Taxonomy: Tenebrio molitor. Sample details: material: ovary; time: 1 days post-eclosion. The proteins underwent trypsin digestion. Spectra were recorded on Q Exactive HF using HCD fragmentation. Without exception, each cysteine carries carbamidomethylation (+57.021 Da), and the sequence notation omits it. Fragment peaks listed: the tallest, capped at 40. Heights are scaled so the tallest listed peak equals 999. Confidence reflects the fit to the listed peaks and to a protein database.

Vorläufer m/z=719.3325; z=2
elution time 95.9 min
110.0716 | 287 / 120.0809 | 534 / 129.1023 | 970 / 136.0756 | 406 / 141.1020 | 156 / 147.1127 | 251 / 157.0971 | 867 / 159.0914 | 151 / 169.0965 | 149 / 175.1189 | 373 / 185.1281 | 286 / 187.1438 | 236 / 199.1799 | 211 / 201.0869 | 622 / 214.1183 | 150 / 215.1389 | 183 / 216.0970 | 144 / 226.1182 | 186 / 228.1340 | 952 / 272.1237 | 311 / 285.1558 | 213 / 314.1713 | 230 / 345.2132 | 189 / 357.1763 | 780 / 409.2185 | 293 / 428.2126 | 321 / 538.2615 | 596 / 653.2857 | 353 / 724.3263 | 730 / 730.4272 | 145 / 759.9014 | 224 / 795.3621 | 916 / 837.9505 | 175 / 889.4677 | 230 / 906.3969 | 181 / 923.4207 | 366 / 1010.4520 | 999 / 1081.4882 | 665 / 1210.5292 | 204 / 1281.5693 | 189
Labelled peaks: y1 +R = 175.1189, y3 +SF = 409.2185, y4 +E = 538.2615, y5 +D = 653.2857, y6 +A = 724.3263, y7 +A = 795.3621, y8 +Q = 923.4207, y9 +S = 1010.4520, y10 +A = 1081.4882, y11 +E = 1210.5292, y12 +A = 1281.5693, b1 +[Carbamyl]-L = 157.0971, b2 +A = 228.1340, b3 +E = 357.1763, b4 +A = 428.2126, y8-NH3 = 906.3969, a1 = 129.1023, int(AE) = 201.0869, int(SQ) = 216.0970, int(AEA) = 272.1237, immonium F = 120.0809
Peptide matches:
1) [Carbamyl]-LAEASQAADESFR (strong, 90%)
Theoretical neutral mass: 1436.6532 Da | Precursor error: -1.9 ppm | Intensity explained: 74% | Bond coverage: 11 of 12 | Precursor neutral mass: 1436.650 Da | Order not fixed by the main ion series: S11-F12